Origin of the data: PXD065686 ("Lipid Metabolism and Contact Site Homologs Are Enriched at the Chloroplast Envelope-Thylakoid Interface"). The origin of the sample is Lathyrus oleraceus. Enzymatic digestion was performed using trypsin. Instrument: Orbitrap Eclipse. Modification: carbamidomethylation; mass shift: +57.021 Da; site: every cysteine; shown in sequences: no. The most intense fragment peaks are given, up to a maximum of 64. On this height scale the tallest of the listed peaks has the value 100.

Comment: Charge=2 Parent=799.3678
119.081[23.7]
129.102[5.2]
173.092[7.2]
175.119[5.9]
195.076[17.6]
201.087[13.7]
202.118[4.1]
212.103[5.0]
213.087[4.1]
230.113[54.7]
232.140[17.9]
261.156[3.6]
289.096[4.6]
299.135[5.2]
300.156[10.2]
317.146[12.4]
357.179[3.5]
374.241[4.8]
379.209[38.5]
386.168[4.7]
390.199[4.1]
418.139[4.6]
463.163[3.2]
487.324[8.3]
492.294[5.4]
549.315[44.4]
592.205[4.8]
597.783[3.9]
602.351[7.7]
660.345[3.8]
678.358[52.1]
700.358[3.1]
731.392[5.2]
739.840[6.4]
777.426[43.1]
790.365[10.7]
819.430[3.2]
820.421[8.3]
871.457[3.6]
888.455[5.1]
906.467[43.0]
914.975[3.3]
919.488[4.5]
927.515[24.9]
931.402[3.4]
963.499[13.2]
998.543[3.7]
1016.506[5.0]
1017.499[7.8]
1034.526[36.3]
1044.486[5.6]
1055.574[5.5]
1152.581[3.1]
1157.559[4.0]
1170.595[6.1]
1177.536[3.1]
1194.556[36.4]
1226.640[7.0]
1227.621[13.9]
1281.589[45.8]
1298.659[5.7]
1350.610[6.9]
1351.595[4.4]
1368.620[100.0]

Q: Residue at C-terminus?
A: Arginine (R)

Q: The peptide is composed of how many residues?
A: It contains 14 residues.

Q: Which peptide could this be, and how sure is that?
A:
  TQSSCQEVEGIFGR: 99%

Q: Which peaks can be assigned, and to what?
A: 175.12 y1 | 202.12 a2 | 212.10 b2-18 | 213.09 b2-17 | 230.11 b2 | 232.14 y2 | 289.10 int. CQ | 299.14 b3-18 | 300.16 int. EGI | 317.15 b3 | 357.18 int. QEV | 379.21 y3 | 386.17 b4-18 | 418.14 int. CQE | 463.16 int. QSSC | 492.29 y4 | 549.32 y5 | 597.78 y10^2 | 660.35 y6-18 | 678.36 y6 | 739.84 y13-18^2 | 777.43 y7 | 790.37 precursor-18^2 | 888.46 y8-18 | 906.47 y8 | 1017.50 y9-17 | 1034.53 y9 | 1177.54 y10-17 | 1194.56 y10 | 1281.59 y11 | 1350.61 y12-18 | 1351.60 y12-17 | 1368.62 y12
Likely also present: EAEEKTEGGILLPSTAQSKPQGGEVVAVGEGK, 4+, precursor 799.67. Ions: 201.09 b2 | 390.20 y4 | 931.40 b9 | 1044.49 b10 | 1226.64 y13